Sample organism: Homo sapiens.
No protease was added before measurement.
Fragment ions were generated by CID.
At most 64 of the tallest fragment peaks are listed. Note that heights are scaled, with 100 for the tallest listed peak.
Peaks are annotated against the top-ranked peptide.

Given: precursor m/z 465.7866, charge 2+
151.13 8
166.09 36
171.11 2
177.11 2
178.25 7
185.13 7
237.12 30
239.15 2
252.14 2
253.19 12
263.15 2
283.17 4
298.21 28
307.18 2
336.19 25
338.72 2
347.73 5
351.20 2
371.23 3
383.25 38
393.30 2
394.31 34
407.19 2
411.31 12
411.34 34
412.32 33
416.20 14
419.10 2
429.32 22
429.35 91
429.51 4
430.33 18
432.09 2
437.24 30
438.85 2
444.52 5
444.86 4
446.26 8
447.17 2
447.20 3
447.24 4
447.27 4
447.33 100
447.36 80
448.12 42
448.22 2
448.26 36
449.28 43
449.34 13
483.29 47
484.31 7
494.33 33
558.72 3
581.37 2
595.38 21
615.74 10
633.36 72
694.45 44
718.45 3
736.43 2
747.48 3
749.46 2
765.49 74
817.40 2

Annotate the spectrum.
166.09 = y1, 237.12 = y2, 336.19 = y3, 437.24 = y4, 633.36 = y6, 185.13 = b2, 298.21 = b3, 494.33 = b5, 595.38 = b6, 694.45 = b7, 765.49 = b8, 747.48 = b8-H2O, 371.23 = int. VTVA

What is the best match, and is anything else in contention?
IAIPVTVAF
Estimated confidence: 0.99

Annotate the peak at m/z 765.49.
The m/z 765.49 peak is b8, meaning the first 8 residues (IAIPVTVA), charge 1+.

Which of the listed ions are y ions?
y1, y2, y3, y4 and y6.

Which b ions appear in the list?
b2, b3, b5, b6, b7 and b8.

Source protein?
Nuclear pore membrane glycoprotein 210 (NUP210, Q8TEM1), residues 1777 to 1785.